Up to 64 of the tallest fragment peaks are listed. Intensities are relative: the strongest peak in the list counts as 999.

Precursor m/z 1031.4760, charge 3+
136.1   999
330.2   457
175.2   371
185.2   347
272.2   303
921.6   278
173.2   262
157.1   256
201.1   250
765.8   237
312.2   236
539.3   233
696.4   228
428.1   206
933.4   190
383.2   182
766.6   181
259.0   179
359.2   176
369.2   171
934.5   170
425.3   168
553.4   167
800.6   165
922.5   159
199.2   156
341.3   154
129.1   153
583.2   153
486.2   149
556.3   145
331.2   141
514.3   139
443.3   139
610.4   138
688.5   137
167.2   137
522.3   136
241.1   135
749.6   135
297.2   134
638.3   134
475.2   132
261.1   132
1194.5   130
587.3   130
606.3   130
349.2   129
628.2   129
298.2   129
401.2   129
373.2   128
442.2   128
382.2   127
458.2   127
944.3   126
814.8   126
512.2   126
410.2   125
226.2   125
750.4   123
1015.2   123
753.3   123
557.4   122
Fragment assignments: no ion series assigned
Top hit: no reliable match

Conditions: The material is from Mus musculus. The mass spectrometer was Orbitrap Fusion Lumos. Fragment m/z values are accurate only to about 0.5.